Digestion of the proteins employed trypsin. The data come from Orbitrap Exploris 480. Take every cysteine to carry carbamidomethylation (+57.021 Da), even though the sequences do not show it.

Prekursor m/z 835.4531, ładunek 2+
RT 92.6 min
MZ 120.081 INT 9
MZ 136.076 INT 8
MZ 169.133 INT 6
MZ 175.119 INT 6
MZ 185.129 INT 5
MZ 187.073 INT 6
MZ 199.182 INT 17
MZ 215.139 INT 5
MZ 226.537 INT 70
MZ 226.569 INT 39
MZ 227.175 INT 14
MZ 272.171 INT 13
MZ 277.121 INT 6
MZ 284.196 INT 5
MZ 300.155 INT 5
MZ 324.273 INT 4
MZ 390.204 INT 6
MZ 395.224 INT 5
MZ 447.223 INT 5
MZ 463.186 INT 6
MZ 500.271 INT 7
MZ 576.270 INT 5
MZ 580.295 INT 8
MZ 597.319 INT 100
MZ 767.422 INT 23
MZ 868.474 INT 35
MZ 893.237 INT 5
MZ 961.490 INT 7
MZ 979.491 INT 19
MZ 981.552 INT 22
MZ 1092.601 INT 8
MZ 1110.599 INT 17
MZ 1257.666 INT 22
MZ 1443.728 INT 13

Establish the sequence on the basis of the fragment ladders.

For precursor m/z 835.4531 and charge 2+: neutral mass 1668.892 Da.

With water plus a proton (19.018) as the starting point, the y ladder from the C-terminus reads:
y1 175.119: +156.101 = R
y2 272.171: +97.052 = P
y(n) 597.319: +325.148 = a gap that this step does not resolve
y(n) 767.422: +170.103 = tentatively A + V, or G + L/I, order unknown
y(n) 868.474: +101.052 = T
y(n) 981.552: +113.078 = L/I
y(n) 1110.599: +129.047 = E
y(n) 1257.666: +147.067 = F
y(n) 1443.728: +186.062 = tentatively W, or A + D, or E + G, order unknown
From the final y ion to the full peptide (MH+): 226.17 = maybe L/I + L/I

b ions: N-terminus first, starting mass one proton (1.007):
b2 227.175: +226.168 = maybe L/I + L/I
b3 284.196: +57.021 = G

Between the cleavages of b 284.196 and y 1257.666, by the precursor mass: 129.04 = E

So far the sequence reads (226.168 Da)GEFELT(170.103 Da)(325.148 Da)PR, with masses in place of the unread parts. L is written for L/I.

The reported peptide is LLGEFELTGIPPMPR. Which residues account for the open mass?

Gap 226.168 -> LL (226.168)
Gap 170.103 -> GI (170.106)
Gap 325.148 -> PPM (325.146)
The whole peptide comes to 1668.891 Da, against 1668.892 measured.

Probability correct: 99%
What each peak is: [(175.119, "y_1"), (272.171, "y_2"), (597.319, "y_5"), (767.422, "y_7"), (868.474, "y_8"), (981.552, "y_9"), (1110.599, "y_10"), (1257.666, "y_11"), (1443.728, "y_13"), (227.175, "b_2"), (284.196, "b_3"), (580.295, "y_5-NH3"), (199.182, "a_2"), (187.073, "internal GE"), (215.139, "internal LT"), (300.155, "internal LGE"), (390.204, "internal FEL"), (447.223, "internal LGEF"), (463.186, "internal GEFE"), (120.081, "imm(F)")]